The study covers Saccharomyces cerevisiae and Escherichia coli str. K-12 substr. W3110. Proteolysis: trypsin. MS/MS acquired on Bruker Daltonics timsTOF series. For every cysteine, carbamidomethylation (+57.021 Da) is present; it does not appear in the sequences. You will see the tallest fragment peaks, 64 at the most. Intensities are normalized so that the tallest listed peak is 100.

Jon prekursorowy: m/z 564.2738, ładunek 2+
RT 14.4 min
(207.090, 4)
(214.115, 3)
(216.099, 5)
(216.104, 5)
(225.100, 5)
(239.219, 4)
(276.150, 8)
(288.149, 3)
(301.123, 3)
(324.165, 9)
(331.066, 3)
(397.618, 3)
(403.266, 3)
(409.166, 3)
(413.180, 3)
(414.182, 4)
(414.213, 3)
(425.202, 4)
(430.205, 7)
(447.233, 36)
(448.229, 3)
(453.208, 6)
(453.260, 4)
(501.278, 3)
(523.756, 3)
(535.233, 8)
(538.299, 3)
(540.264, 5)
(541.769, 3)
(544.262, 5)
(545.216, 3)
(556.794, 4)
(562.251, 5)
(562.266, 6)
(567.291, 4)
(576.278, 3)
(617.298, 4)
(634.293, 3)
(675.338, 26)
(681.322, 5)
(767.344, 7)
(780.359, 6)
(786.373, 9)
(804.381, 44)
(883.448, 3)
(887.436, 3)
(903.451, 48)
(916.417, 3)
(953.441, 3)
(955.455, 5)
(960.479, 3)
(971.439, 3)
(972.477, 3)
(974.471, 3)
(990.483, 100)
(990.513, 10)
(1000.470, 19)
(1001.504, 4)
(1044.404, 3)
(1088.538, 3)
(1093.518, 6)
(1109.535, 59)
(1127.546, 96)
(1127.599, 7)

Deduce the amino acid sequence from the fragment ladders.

Precursor at m/z 564.2738 and 2+, hence neutral mass 1126.533 Da.

y ladder (C-terminus first), start = water + proton (19.018):
y ion 447.233: +428.215 = an unresolved gap
y ion 562.251: +115.018 = D
y ion 675.338: +113.087 = L/I
y ion 804.381: +129.043 = E
y ion 903.451: +99.070 = V
y ion 990.483: +87.032 = S
Difference between MH+ and the last y ion: 137.06 = H

Reading the b ions from the N-terminus, with a proton (1.007) as the start:
b2 225.100: +224.093 = perhaps H + S (order unknown)
b3 324.165: +99.065 = V
b4 453.208: +129.043 = E
b6 681.322: +228.114 = perhaps D + L/I, or E + V (order unknown)
b ion 953.441: +272.119 = an unresolved gap
From the last b ion up to MH+ less water: 156.09 = R

The steps fix HSVELD[272.119]R, where a mass stands for residues that they leave open. I and L are not distinguished.

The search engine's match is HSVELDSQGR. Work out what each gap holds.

Gap 272.119 -> SQG (272.112)
The whole peptide comes to 1126.537 Da, against 1126.533 measured.

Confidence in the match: 0.99
Identified fragments:
- 447.233: y4
- 562.251: y5
- 675.338: y6
- 804.381: y7
- 903.451: y8
- 990.483: y9
- 225.100: b2
- 324.165: b3
- 453.208: b4
- 681.322: b6
- 953.441: b9
- 430.205: y4-NH3
- 786.373: y7-H2O
- 972.477: y9-H2O
- 207.090: b2-H2O
- 1127.546: p
- 216.099: int SQ